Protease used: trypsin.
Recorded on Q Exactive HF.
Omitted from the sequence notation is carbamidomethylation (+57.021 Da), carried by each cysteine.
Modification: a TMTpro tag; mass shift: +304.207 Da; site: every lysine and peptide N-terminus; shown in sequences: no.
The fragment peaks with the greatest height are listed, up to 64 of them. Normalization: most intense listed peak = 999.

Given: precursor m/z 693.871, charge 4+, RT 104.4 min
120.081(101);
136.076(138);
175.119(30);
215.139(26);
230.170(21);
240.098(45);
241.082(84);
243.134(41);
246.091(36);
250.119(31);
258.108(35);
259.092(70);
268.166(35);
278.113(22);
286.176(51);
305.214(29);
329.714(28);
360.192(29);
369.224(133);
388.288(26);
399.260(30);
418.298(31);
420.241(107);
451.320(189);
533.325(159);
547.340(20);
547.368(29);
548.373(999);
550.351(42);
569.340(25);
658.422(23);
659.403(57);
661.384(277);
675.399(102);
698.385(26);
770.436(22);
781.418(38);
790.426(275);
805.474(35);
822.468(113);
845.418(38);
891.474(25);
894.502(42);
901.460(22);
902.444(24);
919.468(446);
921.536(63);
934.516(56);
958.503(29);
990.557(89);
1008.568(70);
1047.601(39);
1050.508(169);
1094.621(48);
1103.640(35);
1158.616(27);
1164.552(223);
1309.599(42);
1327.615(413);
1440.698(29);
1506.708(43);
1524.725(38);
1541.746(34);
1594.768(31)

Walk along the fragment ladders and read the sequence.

The precursor at m/z 693.871, charge 4+, has a neutral mass of 2771.455 Da.

y ladder, starting at 19.018 for water plus a proton, read from the C-terminus:
y1 451.320: +432.302 = K(+304.21)
y2 548.373: +97.053 = P
y4 805.474: +257.101 = perhaps A + W, or C(+57.02) + P, or E + Q (order unknown)
y5 934.516: +129.042 = E
y6 1047.601: +113.085 = L/I
From the final y ion to the whole peptide (MH+): 1724.86 = residues not identified by this step

b series, N-terminal residue first, counted from a proton (1.007):
b1 420.241: +419.234 = D with the terminal +304.21
b2 533.325: +113.084 = L/I
b3 661.384: +128.059 = Q
b4 790.426: +129.042 = E
b5 919.468: +129.042 = E
b6 1050.508: +131.040 = M
b7 1164.552: +114.044 = N
b8 1327.615: +163.063 = Y
b9 1440.698: +113.083 = L/I
b10 1541.746: +101.048 = T

Joining the ladders at b 1541.746 and y 1047.601: 184.12 = perhaps A + L/I (order unknown)

What the steps support is DLQEEMNYLT<gap 184.12>LE<gap 257.101>PK; they leave the rest open. Mass does not tell L from I, so L stands for either.

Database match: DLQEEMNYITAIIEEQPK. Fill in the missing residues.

AI weighs 184.121, for the gap of 184.12.
EQ weighs 257.101, for the gap of 257.101.
Whole peptide: calculated 2771.455 Da, measured 2771.455.

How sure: 99%
Explained peaks:
136.076 → immonium Y
215.139 → internal IT
240.098 → internal QE-H2O
241.082 → internal EE-H2O
243.134 → internal IE
246.091 → internal MN
250.119 → internal NY-CO
258.108 → internal QE
259.092 → internal EE
268.166 → internal ITA-H2O
278.113 → internal NY
286.176 → internal ITA
305.214 → tag ion
399.260 → internal ITAI
420.241 → b1
451.320 → y1
533.325 → b2
548.373 → y2
658.422 → y3-H2O
659.403 → y3-NH3
661.384 → b3
790.426 → b4
805.474 → y4
891.474 → a5
901.460 → b5-H2O
902.444 → b5-NH3
919.468 → b5
934.516 → y5
1047.601 → y6
1050.508 → b6
1164.552 → b7
1309.599 → b8-H2O
1327.615 → b8
1440.698 → b9
1524.725 → b10-NH3
1541.746 → b10
1594.768 → b11-H2O
Probably mixed in: LEQFVSILM[+15.9949]ESIPPR (3+), giving y1 175.119, y3 369.224, b2 547.340, y5 569.340, b3 675.399, y6 698.385, b4 822.468, y7 845.418, b5 921.536, y8 958.503, b6 1008.568, y10 1158.616